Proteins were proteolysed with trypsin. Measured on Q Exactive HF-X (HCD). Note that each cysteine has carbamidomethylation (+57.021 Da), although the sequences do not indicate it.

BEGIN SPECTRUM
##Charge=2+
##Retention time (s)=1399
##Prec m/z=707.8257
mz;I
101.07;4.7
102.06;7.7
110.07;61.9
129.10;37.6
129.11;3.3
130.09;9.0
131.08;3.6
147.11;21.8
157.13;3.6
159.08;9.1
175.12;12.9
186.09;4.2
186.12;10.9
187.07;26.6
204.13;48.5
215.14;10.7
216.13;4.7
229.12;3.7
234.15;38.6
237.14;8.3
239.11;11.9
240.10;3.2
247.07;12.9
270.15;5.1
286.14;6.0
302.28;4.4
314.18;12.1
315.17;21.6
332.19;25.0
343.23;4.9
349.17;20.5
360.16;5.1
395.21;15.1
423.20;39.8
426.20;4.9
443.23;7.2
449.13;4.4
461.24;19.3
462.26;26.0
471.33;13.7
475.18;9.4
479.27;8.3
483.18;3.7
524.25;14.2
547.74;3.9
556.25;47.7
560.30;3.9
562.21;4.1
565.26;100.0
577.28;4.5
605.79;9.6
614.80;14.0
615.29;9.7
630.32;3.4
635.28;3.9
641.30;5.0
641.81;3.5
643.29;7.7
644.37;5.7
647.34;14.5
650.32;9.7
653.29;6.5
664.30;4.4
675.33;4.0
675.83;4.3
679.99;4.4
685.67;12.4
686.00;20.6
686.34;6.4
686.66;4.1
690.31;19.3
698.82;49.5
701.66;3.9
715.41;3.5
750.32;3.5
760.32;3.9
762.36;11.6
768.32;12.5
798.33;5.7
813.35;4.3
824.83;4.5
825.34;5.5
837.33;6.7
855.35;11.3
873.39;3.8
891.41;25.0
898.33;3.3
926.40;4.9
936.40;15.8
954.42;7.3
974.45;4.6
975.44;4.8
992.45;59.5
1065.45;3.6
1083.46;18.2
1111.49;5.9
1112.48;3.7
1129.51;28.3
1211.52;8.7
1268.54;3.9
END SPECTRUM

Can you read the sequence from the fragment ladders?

The neutral mass calculated from the precursor m/z 707.8257 and charge 2+ is 1413.637 Da.

Beginning at water plus a proton (19.018), read the y ions from the C-terminus:
y1 147.11: +128.09 = K
y2 204.13: +57.02 = G
y3 332.19: +128.06 = Q
y4 461.24: +129.05 = E
y5 560.30: +99.06 = V
y6 647.34: +87.04 = S
y7 762.36: +115.02 = D
y8 891.41: +129.05 = E
y9 992.45: +101.04 = T
y10 1129.51: +137.06 = H
Subtract the last y ion from the whole peptide (MH+): 285.13 = a gap that fits E + R, or V + W (order open)

b-ion series, N-terminus onward, starting at 1.007 (a proton):
b 187.07: +186.06 = a gap that fits W, or A + D, or E + G (order open)
b 286.14: +99.07 = V
b 423.20: +137.06 = H
b 524.25: +101.05 = T
b 653.29: +129.04 = E
b 768.32: +115.03 = D
b 855.35: +87.03 = S
b 954.42: +99.07 = V
b 1083.46: +129.04 = E
b 1211.52: +128.06 = Q
b 1268.54: +57.02 = G
Subtracting water and the last b ion from MH+: 128.09 = K

So far the sequence reads (186.06 Da)VHTEDSVEQGK, with masses in place of the unread parts.

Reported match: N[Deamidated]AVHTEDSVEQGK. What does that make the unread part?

N[Deamidated]A weighs 186.064, for the gap of 186.06.
Whole peptide: calculated 1413.637 Da, measured 1413.637.

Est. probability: 99%
Explained peaks: immonium Q = 101.07, immonium E = 102.06, immonium H = 110.07, y1-18 = 129.10, y1-17 = 130.09, y1 = 147.11, a2 = 159.08, internal QG = 186.09, y2-18 = 186.12, b2 = 187.07, y2 = 204.13, internal VE = 229.12, internal VH = 237.14, internal HT = 239.11, b3 = 286.14, y3-18 = 314.18, y3-17 = 315.17, y3 = 332.19, a4 = 395.21, b4 = 423.20, y4-18 = 443.23, y4 = 461.24, internal HTED = 483.18, b5 = 524.25, y10-18^2+ = 556.25, y5 = 560.30, y10^2+ = 565.26, y11-18^2+ = 605.79, y11^2+ = 614.80, b6-18 = 635.28, y6 = 647.34, y12^2+ = 650.32, b6 = 653.29, precursor-18^2+ = 698.82, y7 = 762.36, b7 = 768.32, b8-18 = 837.33, b8 = 855.35, y8-18 = 873.39, y8 = 891.41, b9-18 = 936.40, b9 = 954.42, y9-18 = 974.45, y9-17 = 975.44, y9 = 992.45, b10-18 = 1065.45, b10 = 1083.46, y10-18 = 1111.49, y10-17 = 1112.48, y10 = 1129.51, b11 = 1211.52, b12 = 1268.54